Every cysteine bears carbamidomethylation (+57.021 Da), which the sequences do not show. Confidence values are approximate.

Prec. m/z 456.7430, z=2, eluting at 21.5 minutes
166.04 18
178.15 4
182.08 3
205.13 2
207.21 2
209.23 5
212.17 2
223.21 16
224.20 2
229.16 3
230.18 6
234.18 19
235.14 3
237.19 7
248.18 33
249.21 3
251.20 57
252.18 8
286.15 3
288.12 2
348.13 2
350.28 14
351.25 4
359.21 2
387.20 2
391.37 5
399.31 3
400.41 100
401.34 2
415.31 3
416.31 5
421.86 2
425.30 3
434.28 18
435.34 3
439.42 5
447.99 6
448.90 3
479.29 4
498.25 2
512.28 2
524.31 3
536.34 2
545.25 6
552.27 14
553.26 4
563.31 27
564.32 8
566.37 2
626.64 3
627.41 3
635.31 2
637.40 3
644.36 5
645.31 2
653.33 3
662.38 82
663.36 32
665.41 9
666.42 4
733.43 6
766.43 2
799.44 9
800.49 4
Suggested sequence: LHVEGETK [99%]
PTMs: none
Error: +0.2 ppm
Intensity explained: 76%
Bonds covered: 7 of 7
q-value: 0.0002
Order not shown by the fragments: none
Identified fragments: 223.21 is a2, 230.18 is y2-H2O, 234.18 is b2-NH3, 248.18 is y2, 251.20 is b2, 350.28 is b3, 351.25 is b3 isotope, 359.21 is y3-H2O, 400.41 is y7++, 416.31 is y4-H2O, 434.28 is y4, 435.34 is y4 isotope, 479.29 is b4, 536.34 is b5, 545.25 is y5-H2O, 563.31 is y5, 564.32 is y5 isotope, 637.40 is a6, 644.36 is y6-H2O, 662.38 is y6, 663.36 is y6 isotope, 665.41 is b6, 666.42 is b6 isotope, 766.43 is b7, 799.44 is y7, 800.49 is y7 isotope

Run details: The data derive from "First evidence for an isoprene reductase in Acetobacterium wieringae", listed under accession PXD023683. An anaerobic enrichment culture dominated by Acetobacterium wieringae (with a minor Comamonas sp.) was grown on H2/bicarbonate with or without isoprene to find proteins involved in isoprene reduction to methylbutene. Label-free comparative metaproteomics of replicate cultures from both conditions was combined with metagenome-assembled genomes. Pooled cell aggregates bead-beaten, 30 kDa filter washed, FASP with DTT/iodoacetamide and trypsin; nanoLC C18 30 min gradient, Orbitrap Fusion Lumos positive ESI data-dependent acquisition, label-free. Experimental condition: organism: enrichment culture (Acetobacterium wieringae and Comamonas sp.); material: cells; medium: H2/bicarbonate minimal medium; treatment: isoprene; time: 10 days. Digest: trypsin. Instrument: Orbitrap Fusion Lumos; fragmentation: HCD. Fragments were measured at unit resolution, so match them within 0.5 m/z.